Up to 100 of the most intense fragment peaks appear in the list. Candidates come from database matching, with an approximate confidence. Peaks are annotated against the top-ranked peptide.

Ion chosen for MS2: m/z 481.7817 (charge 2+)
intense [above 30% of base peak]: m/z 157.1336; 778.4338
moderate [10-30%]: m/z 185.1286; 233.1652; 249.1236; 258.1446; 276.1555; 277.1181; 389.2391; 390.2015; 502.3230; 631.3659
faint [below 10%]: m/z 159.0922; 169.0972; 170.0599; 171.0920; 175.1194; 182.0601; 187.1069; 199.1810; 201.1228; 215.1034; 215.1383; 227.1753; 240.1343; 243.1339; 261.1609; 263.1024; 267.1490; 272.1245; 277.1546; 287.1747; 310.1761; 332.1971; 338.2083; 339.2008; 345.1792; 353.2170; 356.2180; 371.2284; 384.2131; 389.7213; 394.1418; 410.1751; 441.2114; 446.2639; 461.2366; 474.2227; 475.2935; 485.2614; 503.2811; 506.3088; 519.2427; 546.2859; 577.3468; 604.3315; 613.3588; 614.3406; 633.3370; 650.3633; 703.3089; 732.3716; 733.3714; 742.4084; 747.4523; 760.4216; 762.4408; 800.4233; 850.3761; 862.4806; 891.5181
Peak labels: {"a2+": 157.1336, "b2+": 185.1286, "int LL-CO": 199.1810, "int EL-CO": 215.1383, "int LL": 227.1753, "int LF-CO": 233.1652, "int EL": 243.1339, "int FE-CO": 249.1236, "y2-H2O+": 258.1446, "int LF": 261.1609, "y2+": 276.1555, "int FE": 277.1181, "b3+": 332.1971, "int ELL-H2O": 338.2083, "int ELL": 356.2180, "y3-H2O+": 371.2284, "y3+": 389.2391, "y6++": 389.7213, "int LFE": 390.2015, "y7++": 446.2639, "b4+": 461.2366, "int ELLE": 485.2614, "y4+": 502.3230, "y5-H2O+": 613.3588, "y5-NH3+": 614.3406, "y5+": 631.3659, "y6-H2O+": 760.4216, "y6+": 778.4338, "y7+": 891.5181}
Proposed sequence: ALFELLEK
Confidence: almost certain
Elemental formula: C46H75N9O13; Calculated mass: 961.5484 Da; Matched intensity: 83%; Bonds covered: 6 of 7; Protein's organism: Aquifex aeolicus; Precursor neutral mass: 961.549 Da

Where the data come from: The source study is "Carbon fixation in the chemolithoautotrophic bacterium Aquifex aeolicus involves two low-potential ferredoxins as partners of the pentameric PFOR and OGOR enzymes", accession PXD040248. Sample origin: Aquifex aeolicus. Recorded for this sample: strain: VF5; material: cells; medium: SME mineral medium with thiosulfate under H2/CO2; time: late exponential phase; extract: total protein extract (5% SDS), S-Trap digestion. Protein cleavage by trypsin. Spectra from Q Exactive, fragmentation method HCD.